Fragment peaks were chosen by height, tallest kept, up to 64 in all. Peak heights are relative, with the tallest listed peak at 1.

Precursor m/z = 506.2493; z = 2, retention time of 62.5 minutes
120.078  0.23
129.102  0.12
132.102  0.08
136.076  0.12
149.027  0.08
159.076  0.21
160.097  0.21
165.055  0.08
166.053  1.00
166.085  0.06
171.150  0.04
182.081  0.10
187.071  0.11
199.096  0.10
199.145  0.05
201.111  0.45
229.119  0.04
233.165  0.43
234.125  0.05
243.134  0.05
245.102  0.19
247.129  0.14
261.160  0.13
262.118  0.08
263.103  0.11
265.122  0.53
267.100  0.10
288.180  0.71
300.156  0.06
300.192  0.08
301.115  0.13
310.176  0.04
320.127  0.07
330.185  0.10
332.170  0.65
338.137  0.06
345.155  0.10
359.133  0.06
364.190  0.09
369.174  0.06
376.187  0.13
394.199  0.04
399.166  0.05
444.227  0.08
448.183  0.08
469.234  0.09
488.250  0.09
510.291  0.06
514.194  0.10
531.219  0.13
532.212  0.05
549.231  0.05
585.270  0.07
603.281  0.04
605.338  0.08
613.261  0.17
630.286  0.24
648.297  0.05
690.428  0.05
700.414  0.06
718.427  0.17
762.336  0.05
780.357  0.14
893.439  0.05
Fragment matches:
- y1 +M(ox), 166.053
- y2 +V, 265.122
- y3 +V, 364.190
- b2 +DA, 187.071
- b3 +N, 301.115
- b4 +F, 448.183
- b5 +T, 549.231
- b6 +V, 648.297
- y3-CH4SO, 300.192
- b5-H2O, 531.219
- b6-H2O, 630.286
- a2, 159.076
First choice: DANFTVVVM(ox), 99%
Molecular formula: C44H70N10O15S; Calculated mass: 1010.4743 Da; Mass error: +9.6 ppm; Share of listed intensity explained: 29%; Backbone bonds with an ion: 7 of 8; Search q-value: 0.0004; Protein: Nucleolar protein 11 (NOL11, Q9H8H0); Protein positions: 655-663; Species: Homo sapiens; Observed mass: 1010.484 Da

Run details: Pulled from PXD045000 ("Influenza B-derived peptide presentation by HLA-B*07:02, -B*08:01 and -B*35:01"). The sample was sourced from Homo sapiens. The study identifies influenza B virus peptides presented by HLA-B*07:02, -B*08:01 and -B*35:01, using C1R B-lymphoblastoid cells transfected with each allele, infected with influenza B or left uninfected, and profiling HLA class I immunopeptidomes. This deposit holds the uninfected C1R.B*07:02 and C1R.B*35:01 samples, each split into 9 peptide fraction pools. Conditions of this sample: strain: C1R.B*35:01; material: B-lymphoblastoid cells; genotype: transfected with HLA-B*35:01; treatment: uninfected; extract: HLA class I peptides immunopurified with W6/32 antibody; fraction: pool 5. The analysis was done without digesting the sample with a protease. Which instrument? Q Exactive.